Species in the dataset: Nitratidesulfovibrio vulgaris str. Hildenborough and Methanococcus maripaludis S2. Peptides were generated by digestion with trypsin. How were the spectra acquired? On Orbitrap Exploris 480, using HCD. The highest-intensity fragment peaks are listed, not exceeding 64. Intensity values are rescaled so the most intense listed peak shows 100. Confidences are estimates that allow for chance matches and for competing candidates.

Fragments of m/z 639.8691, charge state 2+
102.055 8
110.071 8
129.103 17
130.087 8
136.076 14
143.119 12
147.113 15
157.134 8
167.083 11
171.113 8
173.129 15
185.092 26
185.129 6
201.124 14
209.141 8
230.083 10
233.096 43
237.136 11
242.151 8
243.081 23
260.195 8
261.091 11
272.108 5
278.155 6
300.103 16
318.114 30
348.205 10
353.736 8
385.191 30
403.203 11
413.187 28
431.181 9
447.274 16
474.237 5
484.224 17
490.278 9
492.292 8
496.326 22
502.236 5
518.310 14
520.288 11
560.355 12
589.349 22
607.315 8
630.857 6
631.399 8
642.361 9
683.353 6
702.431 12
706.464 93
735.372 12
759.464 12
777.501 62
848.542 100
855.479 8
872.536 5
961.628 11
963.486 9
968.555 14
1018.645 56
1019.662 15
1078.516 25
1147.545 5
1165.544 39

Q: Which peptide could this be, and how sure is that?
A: EMGLAAPIHVLK
Conf.: almost certain

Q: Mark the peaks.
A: 102.055 a1+ | 110.071 immonium H | 129.103 y1-H2O+ | 130.087 y1-NH3+ | 143.119 int. GL-CO | 147.113 y1+ | 157.134 int. LA-CO | 171.113 int. GL | 185.129 int. LA | 209.141 int. HV-CO | 233.096 a2+ | 237.136 int. HV | 242.151 int. GLA | 243.081 b2-H2O+ | 260.195 y2+ | 261.091 b2+ | 300.103 b3-H2O+ | 318.114 b3+ | 348.205 int. PIH | 353.736 y6++ | 413.187 b4-H2O+ | 447.274 int. PIHV | 474.237 a5+ | 484.224 b5-H2O+ | 496.326 y4+ | 502.236 b5+ | 560.355 int. PIHVL | 630.857 precursor-H2O++ | 706.464 y6+ | 777.501 y7+ | 848.542 y8+ | 961.628 y9+ | 1018.645 y10+
Probably co-isolated: ISDDLQDTIMK/2 at m/z 639.82, with 201.124 b2+ | 278.155 y2+ | 431.181 b4+ | 607.315 y5+ | 735.372 y6+ | 963.486 y8+ | 1078.516 y9+ | 1165.544 y10+